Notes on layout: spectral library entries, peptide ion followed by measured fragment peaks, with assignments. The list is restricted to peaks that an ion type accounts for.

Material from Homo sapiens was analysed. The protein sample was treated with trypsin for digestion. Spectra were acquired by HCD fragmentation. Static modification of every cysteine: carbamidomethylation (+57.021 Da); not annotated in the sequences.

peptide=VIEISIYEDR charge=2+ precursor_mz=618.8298
175.119:6 "y1"
185.165:100 "a2"
213.160:72 "b2"
342.201:41 "b3"
582.253:28 "y4"
695.332:17 "y5"
782.369:77 "y6"
895.459:44 "y7"
Estimated probability: 0.99

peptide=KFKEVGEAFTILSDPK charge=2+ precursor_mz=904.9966
120.081:5 "F immonium"
129.103:58 "y1-H2O"
130.087:8 "y1-NH3"
147.113:16 "y1"
187.072:2 "int GE"
226.155:26 "y2-H2O"
227.139:3 "y2-NH3"
244.166:100 "y2"
258.108:3 "int GEA"
258.161:2 "b2-H2O"
259.144:3 "b2-NH3"
276.171:14 "b2"
404.263:4 "b3"
446.222:5 "y4"
515.296:12 "b4-H2O"
533.317:3 "b4"
559.311:11 "y5"
604.377:3 "a5"
632.372:10 "b5"
767.395:3 "y14++"
818.435:4 "b7"
889.486:3 "b8"
920.520:3 "y8"
1036.536:4 "b9"
1120.577:3 "y10"
1177.614:20 "y11"
1250.651:4 "b11"
1276.666:9 "y12"
1405.705:4 "y13"
1565.811:19 "b14"
1566.828:22 "b14 M+1"
Estimated probability: 0.99

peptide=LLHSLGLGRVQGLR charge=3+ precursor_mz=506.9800
110.071:30 "H immonium"
173.128:2 "int SL-CO"
175.119:13 "y1"
199.180:18 "a2"
201.122:4 "int SL"
223.156:2 "int LH-CO"
225.098:7 "int HS"
227.175:2 "b2"
251.149:6 "int LH"
346.221:2 "b3-H2O"
364.234:10 "b3"
431.589:81 "y12+++"
469.287:7 "y13+++"
473.281:2 "y4"
478.293:21 "y9++"
501.304:4 "prec-NH3+++"
534.836:30 "y10++"
569.344:6 "y11-H2O++"
572.351:2 "y5"
578.351:100 "y11++"
637.875:2 "y12-H2O++"
638.372:6 "y12-NH3++"
646.880:66 "y12++"
703.425:8 "y13++"
938.551:2 "y9-NH3"
Estimated probability: 0.99

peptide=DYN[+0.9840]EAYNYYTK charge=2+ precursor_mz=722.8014
129.103:5 "y1-H2O"
130.087:4 "y1-NH3"
136.076:31 "Y immonium"
147.113:6 "y1"
217.082:3 "int N[+0.9840]E-CO"
227.066:2 "int N[+0.9840]E-H2O"
230.151:3 "y2-H2O"
245.077:12 "int N[+0.9840]E"
248.161:11 "y2"
250.119:3 "int YN-CO"
251.103:100 "a2"
261.087:6 "b2-H2O"
265.119:2 "int YT"
278.114:10 "int YN"
279.097:17 "b2"
298.103:2 "int N[+0.9840]EA-H2O"
299.139:2 "int YY-CO"
316.114:6 "int N[+0.9840]EA"
327.133:1 "int YY"
349.151:2 "int AYN"
376.114:3 "b3-H2O"
393.213:1 "y3-H2O"
394.125:8 "b3"
411.224:14 "y3"
441.178:8 "int YNY"
479.180:1 "int YN[+0.9840]EA"
574.288:9 "y4"
671.307:2 "y5-NH3"
688.333:10 "y5"
851.396:17 "y6"
922.432:14 "y7"
1033.464:2 "y8-H2O"
1051.476:6 "y8"
1149.482:1 "y9-NH3"
1166.503:8 "y9"
Estimated probability: 0.99